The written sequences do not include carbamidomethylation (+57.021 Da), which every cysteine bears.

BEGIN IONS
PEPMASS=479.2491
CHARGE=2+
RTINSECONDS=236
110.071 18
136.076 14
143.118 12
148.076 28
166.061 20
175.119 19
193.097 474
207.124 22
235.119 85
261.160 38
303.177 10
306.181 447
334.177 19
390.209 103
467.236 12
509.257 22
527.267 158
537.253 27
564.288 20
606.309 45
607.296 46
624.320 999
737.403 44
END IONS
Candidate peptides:
#1 VSFPHSAGR	very strong, 99%
Molecular formula: C42H64N14O12
Explained intensity: 74%
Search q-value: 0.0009
Neutral mass: 956.484 Da
Fragment annotation: 110.071 -> imm. H, 175.119 -> y1, 207.124 -> int PH-CO, 235.119 -> int PH, 303.177 -> y3, 306.181 -> a3, 334.177 -> b3, 390.209 -> y4, 509.257 -> y5-H2O, 527.267 -> y5, 606.309 -> y6-H2O, 607.296 -> y6-NH3, 624.320 -> y6

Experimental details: enzyme=trypsin. Spectrometer: Orbitrap Fusion Lumos.